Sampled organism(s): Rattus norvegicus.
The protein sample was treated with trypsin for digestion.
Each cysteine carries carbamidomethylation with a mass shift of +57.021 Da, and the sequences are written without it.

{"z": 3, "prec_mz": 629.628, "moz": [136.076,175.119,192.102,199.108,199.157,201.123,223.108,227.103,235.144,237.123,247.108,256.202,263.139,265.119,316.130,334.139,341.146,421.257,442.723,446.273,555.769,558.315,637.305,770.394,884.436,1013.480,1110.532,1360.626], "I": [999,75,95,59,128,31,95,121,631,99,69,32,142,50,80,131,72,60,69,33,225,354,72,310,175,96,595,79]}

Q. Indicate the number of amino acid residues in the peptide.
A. The peptide is 15 residues long.

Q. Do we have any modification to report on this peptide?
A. Yep: deamidation on N11.

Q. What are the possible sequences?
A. YVYTSYPENPN[Deamidated]HVFR (very high, 98%)

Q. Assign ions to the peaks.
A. 136.076 is immonium Y, 235.144 is a2, 1110.532 is y9, 558.315 is y4, 770.394 is y6, 555.769 is y9++, 884.436 is y7, 263.139 is b2, 227.103 is internal PE, 237.123 is internal YT-CO, 1013.480 is y8, 1360.626 is y11, 175.119 is y1, 341.146 is internal PEN, 637.305 is y10++, 247.108 is internal YT-H2O, 442.723 is y7++, 421.257 is y3, 199.108 is internal PE-CO, 265.119 is internal YT

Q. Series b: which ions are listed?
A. b2.